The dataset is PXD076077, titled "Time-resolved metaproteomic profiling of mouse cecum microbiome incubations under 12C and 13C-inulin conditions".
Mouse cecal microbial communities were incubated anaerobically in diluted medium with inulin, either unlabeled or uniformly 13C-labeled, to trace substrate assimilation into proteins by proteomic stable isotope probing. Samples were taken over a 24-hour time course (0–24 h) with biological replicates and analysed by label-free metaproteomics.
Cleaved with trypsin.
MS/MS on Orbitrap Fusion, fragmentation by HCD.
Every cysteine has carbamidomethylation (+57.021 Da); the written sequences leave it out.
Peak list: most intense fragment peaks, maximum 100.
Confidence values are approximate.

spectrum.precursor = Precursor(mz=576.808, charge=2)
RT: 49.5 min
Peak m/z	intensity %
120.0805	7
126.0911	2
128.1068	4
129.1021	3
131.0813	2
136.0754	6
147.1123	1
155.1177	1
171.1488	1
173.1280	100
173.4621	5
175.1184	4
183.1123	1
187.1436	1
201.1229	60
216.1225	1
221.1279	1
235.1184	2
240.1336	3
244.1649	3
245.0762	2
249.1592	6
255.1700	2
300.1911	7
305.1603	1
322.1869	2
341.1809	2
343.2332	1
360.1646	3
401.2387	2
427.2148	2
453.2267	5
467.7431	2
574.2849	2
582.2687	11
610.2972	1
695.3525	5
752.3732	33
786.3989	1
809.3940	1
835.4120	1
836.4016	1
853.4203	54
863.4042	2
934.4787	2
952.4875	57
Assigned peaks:
175.1184 → y1 +R
322.1869 → y2 +F
453.2267 → y3 +M
582.2687 → y4 +E
695.3525 → y5 +I
752.3732 → y6 +G
853.4203 → y7 +T
427.2148 → y7²⁺
952.4875 → y8 +V
201.1229 → b2 +TV
300.1911 → b3 +V
401.2387 → b4 +T
305.1603 → y2-NH3
835.4120 → y7-H2O
836.4016 → y7-NH3
934.4787 → y8-H2O
467.7431 → y8-H2O²⁺
183.1123 → b2-H2O
173.1280 → a2
120.0805 → F immonium
Proposed sequence: TVVTGIEMFR
Certainty: 99%
Modifications: none; Theoretical neutral mass: 1151.6009 Da; Backbone bonds with an ion: 8 of 9; Measured neutral mass: 1151.601 Da